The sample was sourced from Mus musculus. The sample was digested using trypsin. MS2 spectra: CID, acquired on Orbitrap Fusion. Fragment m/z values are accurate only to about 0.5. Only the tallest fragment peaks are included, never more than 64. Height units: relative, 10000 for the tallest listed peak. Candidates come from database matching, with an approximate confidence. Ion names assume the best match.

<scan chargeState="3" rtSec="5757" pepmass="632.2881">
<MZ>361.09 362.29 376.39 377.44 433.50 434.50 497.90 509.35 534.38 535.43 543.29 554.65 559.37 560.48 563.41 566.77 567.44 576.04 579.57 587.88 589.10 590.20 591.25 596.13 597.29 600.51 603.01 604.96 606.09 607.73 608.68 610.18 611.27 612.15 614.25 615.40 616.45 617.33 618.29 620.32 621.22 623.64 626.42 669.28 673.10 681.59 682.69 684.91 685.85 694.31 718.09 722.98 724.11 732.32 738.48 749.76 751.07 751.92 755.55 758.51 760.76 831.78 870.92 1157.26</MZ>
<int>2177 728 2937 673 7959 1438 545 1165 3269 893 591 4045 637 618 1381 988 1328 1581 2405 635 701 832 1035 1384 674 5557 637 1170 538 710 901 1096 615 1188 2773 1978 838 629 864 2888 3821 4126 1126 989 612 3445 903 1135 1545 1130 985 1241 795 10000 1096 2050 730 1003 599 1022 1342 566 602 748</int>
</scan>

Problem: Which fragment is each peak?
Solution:
  376.39 y1
  377.44 y1 iso1
  433.50 y2
  434.50 y2 iso1
  509.35 b4
  534.38 y3
  535.43 y3 iso1
  554.65 y8-H2O²⁺
  563.41 y8²⁺
  579.57 b9²⁺
  614.25 y9²⁺
  626.42 prec-H2O³⁺
  669.28 b5
  681.59 y4 or b11²⁺
  694.31 y10²⁺
  722.98 b12-H2O²⁺
  738.48 y5
  758.51 y11²⁺
  760.76 b13²⁺

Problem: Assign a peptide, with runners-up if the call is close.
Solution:
1) DTYEC(+57.02)TC(+57.02)QVGFTGK(+229.16) [0.99]

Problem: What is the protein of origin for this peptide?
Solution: Neurogenic locus notch homolog protein 2 (Notch2, O35516), residues 127 to 140.

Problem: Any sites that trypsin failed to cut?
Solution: No missed cleavages.